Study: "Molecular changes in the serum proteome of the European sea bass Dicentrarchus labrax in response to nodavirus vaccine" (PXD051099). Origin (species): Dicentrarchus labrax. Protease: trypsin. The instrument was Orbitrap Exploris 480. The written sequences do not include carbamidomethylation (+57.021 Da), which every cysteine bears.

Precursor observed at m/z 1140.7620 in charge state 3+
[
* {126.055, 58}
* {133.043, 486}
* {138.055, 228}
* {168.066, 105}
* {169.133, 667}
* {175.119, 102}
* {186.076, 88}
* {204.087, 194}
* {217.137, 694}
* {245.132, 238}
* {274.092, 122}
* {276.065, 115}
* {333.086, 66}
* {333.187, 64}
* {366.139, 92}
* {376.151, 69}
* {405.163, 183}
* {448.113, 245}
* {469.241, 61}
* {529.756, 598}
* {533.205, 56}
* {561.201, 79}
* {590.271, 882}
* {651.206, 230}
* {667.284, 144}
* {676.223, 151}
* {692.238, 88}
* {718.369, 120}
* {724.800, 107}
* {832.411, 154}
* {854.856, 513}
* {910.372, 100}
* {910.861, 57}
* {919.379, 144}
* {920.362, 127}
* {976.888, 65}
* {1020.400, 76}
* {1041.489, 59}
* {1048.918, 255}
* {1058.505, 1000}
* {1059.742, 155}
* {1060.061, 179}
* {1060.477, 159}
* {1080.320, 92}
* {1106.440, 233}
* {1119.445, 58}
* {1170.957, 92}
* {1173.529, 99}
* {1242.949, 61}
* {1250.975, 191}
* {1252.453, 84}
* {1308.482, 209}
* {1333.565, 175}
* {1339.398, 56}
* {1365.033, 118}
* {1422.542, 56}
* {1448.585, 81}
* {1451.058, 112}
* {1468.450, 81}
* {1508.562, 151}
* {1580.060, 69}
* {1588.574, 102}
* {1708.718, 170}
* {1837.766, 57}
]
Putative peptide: LMCN[Deamidated]GDLDCEDGSDEPYDCDPENKPCGTR, probability 0.98
Calculated monoisotopic mass: 3419.2629 Da
Mass error: +0.4 ppm
Backbone bonds with an ion: 23 of 28
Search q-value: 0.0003
Protein: Complement component C9 (A0A8C4F532)
Position in protein: 174-202
Precursor neutral mass: 3419.264 Da
Order not fixed by the main ion series: L1-M2, P16-Y17, P21-E22, P25-C26, G27-T28
Annotated peaks: 175.119 (y1), 333.187 (y3), 590.271 (y5), 718.369 (y6), 832.411 (y7), 1058.505 (y9), 529.756 (y9++), 1173.529 (y10), 1333.565 (y11), 667.284 (y11++), 1448.585 (y12), 724.800 (y12++), 1708.718 (y14), 854.856 (y14++), 1837.766 (y15), 919.379 (y15++), 976.888 (y16++), 1020.400 (y17++), 1048.918 (y18++), 1106.440 (y19++), 1170.957 (y20++), 1250.975 (y21++), 1308.482 (y22++), 1365.033 (y23++), 1422.542 (y24++), 1451.058 (y25++), 1508.562 (y26++), 1588.574 (y27++), 245.132 (b2), 405.163 (b3), 692.238 (b6), 920.362 (b8), 1041.489 (y9-NH3), 910.372 (y15-H2O++), 910.861 (y15-NH3++), 1580.060 (y27-NH3++), 217.137 (a2), 276.065 (int. CN[Deamidated]), 333.086 (int. CN[Deamidated]G), 376.151 (int. PYD), 448.113 (int. CN[Deamidated]GD), 469.241 (int. PENK), 651.206 (int. PYDCD), 133.043 (imm C(cam))